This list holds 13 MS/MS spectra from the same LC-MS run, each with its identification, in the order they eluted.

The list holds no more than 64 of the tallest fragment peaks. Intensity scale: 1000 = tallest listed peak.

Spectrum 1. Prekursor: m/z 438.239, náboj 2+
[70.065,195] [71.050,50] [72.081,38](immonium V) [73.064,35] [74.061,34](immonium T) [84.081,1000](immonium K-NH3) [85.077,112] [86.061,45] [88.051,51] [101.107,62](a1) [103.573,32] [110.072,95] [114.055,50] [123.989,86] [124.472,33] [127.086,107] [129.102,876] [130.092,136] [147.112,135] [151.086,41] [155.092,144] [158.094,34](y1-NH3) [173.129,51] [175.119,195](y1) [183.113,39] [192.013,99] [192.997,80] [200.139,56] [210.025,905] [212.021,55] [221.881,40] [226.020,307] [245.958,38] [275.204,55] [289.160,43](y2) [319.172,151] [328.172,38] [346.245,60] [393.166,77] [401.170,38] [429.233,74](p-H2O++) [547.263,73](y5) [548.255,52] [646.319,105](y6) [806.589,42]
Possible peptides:
- KTVSGNNR	0.90

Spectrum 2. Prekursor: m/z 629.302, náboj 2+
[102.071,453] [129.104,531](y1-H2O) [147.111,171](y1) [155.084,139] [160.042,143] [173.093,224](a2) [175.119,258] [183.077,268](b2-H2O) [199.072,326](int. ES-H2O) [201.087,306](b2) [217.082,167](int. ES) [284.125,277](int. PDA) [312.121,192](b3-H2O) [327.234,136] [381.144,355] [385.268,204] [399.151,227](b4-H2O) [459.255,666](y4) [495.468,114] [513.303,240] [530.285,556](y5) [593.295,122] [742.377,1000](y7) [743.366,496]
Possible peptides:
- EAESVPDAPSQK	0.90

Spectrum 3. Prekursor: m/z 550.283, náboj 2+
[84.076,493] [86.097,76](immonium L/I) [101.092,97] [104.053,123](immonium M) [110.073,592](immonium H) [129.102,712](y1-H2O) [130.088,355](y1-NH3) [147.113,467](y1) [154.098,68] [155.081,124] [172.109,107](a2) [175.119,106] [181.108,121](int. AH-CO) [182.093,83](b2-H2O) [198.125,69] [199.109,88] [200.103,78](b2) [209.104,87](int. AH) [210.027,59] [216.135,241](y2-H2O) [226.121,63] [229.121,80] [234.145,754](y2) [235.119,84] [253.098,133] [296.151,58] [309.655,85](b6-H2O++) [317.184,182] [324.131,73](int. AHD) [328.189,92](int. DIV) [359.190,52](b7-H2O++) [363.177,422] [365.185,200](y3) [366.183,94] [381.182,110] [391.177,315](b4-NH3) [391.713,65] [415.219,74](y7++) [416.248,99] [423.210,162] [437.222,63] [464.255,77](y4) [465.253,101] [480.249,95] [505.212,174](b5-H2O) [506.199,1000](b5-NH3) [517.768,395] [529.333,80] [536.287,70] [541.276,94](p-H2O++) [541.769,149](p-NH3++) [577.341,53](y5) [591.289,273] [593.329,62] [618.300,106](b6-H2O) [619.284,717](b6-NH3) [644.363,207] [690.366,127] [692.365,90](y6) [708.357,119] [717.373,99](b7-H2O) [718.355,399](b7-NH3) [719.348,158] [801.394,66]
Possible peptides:
- QAAHDIVMSK	0.99

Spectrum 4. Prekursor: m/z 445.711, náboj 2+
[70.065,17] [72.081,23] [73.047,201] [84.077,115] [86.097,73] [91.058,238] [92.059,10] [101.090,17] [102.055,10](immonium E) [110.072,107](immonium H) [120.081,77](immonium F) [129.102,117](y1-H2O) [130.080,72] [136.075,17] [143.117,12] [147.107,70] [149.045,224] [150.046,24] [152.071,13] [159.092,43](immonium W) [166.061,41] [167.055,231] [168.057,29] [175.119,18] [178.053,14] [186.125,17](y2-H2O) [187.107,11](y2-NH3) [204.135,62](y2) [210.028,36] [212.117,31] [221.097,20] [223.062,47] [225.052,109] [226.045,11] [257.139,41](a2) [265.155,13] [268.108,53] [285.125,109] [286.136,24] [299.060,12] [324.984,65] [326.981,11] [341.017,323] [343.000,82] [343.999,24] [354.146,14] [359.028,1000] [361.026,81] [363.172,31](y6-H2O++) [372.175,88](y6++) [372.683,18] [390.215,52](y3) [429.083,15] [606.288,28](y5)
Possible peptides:
- FHSEWGK	0.90

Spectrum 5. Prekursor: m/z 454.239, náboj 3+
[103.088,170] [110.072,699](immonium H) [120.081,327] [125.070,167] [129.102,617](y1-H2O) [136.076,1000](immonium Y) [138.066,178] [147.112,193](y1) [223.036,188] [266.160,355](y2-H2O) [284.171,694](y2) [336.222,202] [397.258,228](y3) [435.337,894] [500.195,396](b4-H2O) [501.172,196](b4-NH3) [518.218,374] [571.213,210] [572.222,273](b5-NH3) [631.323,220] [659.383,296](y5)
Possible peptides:
- QQM(ox)NALYVIHK	0.90

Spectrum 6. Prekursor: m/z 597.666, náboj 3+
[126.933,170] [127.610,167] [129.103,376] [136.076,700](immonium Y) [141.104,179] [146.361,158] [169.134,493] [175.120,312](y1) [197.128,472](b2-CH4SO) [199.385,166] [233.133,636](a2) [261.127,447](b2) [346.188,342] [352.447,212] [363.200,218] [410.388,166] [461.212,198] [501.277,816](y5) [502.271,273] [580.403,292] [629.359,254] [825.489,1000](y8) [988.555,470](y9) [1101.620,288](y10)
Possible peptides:
- M(ox)LTTQVIYPVKPASAR	0.90

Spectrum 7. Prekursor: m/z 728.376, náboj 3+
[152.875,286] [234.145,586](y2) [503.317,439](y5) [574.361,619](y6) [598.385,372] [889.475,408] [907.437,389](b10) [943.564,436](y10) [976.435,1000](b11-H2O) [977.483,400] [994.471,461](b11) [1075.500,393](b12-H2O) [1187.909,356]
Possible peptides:
- AVVHGDVDGGSVM(ox)AGQIAGLVSK	0.90

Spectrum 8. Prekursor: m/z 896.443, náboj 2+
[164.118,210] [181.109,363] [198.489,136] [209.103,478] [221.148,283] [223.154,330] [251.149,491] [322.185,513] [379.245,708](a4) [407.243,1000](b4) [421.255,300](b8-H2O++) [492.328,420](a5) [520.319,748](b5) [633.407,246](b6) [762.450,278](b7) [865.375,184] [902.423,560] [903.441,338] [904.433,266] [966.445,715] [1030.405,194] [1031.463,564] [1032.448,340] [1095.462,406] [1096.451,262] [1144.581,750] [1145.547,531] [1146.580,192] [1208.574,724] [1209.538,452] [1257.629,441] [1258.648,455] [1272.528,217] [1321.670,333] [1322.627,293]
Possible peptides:
- VVAHLIEPFM(ox)M(ox)ETSR	0.90

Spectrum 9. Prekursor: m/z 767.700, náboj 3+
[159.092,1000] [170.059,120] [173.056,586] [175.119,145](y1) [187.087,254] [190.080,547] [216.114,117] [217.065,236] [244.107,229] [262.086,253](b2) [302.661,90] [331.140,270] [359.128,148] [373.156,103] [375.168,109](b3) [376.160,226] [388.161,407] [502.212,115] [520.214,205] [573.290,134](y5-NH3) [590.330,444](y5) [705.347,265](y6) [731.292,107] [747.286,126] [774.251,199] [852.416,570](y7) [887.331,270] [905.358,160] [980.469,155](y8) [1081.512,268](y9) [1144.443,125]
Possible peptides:
- M(ox)NLNDIKDLM(ox)TQFDQSSLR	0.90

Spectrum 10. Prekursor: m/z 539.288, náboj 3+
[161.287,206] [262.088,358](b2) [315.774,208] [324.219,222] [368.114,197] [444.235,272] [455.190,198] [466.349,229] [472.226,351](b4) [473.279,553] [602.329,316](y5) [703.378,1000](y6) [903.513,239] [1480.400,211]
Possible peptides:
- M(ox)NPLIQSLTEGQLR	0.90

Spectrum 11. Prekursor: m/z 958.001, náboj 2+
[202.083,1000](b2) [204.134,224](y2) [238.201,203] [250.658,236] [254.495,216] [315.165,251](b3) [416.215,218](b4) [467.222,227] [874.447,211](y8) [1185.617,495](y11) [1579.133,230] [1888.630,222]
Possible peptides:
- SNLTSLNPTLANADWIGK	0.90

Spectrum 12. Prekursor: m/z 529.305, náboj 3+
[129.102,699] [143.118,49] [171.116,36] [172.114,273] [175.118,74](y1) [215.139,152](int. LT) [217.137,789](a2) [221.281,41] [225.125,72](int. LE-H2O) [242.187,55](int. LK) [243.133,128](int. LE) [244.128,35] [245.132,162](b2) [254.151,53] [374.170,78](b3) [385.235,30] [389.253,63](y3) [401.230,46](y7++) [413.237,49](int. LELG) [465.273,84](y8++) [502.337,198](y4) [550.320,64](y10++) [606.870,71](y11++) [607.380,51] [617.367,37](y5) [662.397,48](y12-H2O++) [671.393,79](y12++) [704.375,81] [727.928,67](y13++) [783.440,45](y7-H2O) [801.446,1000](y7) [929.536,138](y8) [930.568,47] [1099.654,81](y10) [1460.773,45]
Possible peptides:
- MLELGLKPSDILTR	0.99

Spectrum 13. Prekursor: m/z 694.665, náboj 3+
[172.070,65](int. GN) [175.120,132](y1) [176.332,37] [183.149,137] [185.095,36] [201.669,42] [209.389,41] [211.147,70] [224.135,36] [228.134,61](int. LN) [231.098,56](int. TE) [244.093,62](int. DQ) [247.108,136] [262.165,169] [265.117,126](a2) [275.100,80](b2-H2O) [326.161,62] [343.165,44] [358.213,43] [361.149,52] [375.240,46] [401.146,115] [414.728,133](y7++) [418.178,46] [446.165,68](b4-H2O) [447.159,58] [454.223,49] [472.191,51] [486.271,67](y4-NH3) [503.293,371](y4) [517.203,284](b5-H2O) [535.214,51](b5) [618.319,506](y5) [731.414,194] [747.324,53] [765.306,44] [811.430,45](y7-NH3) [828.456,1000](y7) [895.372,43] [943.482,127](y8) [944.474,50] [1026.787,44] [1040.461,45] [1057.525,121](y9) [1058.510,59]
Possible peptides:
- EYGNAFTELNDPIDQLSR	0.99

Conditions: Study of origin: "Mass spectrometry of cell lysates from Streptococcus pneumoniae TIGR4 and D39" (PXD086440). The study covers Streptococcus pneumoniae TIGR4 and Streptococcus pneumoniae D39. Experimental condition: strain: TIGR4; genotype: wild type; material: cell lysate; extract: size-exclusion fractions 4-5, >10 kDa, SDS-PAGE band. Cleavage enzyme: trypsin. The mass spectrometer used for acquisition was Q Exactive HF.